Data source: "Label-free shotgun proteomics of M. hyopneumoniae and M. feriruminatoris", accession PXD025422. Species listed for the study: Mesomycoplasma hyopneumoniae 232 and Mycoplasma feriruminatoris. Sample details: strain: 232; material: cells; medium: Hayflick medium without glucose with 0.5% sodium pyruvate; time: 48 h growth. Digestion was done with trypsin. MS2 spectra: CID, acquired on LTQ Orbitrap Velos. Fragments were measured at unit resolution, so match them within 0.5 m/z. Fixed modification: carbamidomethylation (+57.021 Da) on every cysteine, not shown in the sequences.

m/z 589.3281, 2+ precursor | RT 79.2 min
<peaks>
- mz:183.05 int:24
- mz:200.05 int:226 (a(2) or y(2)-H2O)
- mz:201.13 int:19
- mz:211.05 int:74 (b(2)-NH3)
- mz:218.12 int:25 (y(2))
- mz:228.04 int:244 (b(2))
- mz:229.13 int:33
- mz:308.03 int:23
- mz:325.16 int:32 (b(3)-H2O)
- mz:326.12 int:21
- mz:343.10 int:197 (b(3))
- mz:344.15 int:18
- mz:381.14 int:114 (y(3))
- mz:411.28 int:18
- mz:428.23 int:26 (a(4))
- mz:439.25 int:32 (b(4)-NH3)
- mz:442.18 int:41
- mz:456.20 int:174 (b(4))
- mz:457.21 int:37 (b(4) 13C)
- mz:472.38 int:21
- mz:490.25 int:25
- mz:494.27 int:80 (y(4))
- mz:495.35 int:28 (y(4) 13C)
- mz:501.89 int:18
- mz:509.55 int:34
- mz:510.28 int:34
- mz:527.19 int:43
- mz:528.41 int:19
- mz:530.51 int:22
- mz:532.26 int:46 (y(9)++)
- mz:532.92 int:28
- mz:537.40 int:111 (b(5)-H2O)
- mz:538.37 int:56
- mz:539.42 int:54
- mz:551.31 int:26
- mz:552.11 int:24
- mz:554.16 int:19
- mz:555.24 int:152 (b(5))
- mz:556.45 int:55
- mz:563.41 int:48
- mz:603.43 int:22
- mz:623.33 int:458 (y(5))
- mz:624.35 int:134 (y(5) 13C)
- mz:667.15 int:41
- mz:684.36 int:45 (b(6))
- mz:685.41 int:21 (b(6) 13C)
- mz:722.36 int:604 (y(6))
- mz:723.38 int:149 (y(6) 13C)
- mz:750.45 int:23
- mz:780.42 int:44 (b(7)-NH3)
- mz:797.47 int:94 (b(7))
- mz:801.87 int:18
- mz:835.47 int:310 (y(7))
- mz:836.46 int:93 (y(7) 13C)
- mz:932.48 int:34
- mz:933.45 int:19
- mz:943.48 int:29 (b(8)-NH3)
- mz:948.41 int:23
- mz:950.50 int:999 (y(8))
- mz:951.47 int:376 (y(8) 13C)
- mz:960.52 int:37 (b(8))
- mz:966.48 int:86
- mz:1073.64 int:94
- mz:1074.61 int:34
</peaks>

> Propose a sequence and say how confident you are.
* NLDLVEIYAK (prob. 99%)

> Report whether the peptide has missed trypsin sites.
None present.

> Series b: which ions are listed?
b2, b3, b4, b5, b6, b7 and b8.

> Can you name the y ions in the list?
y2, y3, y4, y5, y6, y7, y8 and y9.